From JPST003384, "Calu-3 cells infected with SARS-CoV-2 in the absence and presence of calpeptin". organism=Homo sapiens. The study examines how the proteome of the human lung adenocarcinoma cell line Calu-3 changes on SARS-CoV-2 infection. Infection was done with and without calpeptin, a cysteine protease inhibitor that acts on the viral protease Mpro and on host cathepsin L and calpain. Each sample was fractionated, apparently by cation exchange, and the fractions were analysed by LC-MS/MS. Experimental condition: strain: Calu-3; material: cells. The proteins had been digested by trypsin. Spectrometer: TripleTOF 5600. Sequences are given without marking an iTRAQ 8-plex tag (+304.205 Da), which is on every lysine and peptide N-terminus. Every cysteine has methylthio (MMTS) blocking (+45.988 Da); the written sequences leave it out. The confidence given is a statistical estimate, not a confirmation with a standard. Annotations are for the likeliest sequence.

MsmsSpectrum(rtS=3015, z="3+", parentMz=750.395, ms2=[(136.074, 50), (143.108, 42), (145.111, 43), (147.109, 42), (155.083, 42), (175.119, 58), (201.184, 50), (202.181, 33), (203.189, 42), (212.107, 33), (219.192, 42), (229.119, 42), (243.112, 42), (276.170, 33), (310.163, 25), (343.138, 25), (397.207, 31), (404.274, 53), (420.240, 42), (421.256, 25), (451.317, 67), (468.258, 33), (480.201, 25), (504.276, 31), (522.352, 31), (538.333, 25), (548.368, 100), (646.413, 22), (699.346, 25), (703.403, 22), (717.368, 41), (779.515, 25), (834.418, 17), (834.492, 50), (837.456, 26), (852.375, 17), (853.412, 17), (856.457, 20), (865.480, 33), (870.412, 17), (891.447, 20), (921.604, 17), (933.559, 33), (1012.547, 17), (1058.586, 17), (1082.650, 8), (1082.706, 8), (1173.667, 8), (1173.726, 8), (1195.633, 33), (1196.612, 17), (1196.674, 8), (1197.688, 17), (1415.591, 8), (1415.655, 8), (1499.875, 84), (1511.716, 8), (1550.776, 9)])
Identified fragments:
- y1, 175.119
- y2, 276.170
- b1, 404.274
- y4, 504.276
- b3, 646.413
- y12-H2O²⁺, 699.346
Candidates:
- VLEGMVEENQVNVEVTR: 0.90
Formula: C88[13C]7H161N26[15N]O33S; Monoisotopic mass: 2248.1676 Da; Intensity explained: 13%; Cleavages seen: 5 of 16; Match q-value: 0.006; Organism: Homo sapiens; Stretches of unproven order: L2-E3, G4-V13, E14-V15